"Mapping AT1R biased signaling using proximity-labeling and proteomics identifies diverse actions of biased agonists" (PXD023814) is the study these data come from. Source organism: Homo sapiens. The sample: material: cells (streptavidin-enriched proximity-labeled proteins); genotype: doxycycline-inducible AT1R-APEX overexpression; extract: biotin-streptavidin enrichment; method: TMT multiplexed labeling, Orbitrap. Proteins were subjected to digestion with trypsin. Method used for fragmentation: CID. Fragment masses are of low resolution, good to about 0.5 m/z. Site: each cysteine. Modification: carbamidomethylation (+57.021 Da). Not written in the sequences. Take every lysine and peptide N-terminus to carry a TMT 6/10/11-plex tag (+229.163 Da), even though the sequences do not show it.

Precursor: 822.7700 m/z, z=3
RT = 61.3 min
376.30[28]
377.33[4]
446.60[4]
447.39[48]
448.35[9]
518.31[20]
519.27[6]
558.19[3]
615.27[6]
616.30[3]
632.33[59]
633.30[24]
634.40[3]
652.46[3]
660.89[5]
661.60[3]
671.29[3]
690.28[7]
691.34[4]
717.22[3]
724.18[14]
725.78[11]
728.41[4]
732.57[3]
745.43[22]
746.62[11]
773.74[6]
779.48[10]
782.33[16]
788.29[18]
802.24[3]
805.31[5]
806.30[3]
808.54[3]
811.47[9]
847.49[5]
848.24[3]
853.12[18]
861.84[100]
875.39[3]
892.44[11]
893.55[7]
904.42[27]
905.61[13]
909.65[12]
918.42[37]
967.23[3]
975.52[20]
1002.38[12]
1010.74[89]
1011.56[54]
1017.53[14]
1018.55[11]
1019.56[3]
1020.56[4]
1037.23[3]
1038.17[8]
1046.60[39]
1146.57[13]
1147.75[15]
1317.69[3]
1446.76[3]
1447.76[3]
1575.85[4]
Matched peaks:
* 376.30 = y1
* 377.33 = y1 isotope
* 632.33 = b4
* 633.30 = b4 isotope
* 724.18 = y12 2+ or b12-H2O 2+
* 745.43 = b5
* 746.62 = b5 isotope
* 861.84 = y15 2+
* 918.42 = y16 2+
* 1317.69 = b11
* 1446.76 = b12-H2O
* 1575.85 = b14-NH3
Interpretation: SAPM(ox)LGGCQLGFGAPSSLNK
Certainty: speculative
Next best: nothing close
Observed mass: 2465.288 Da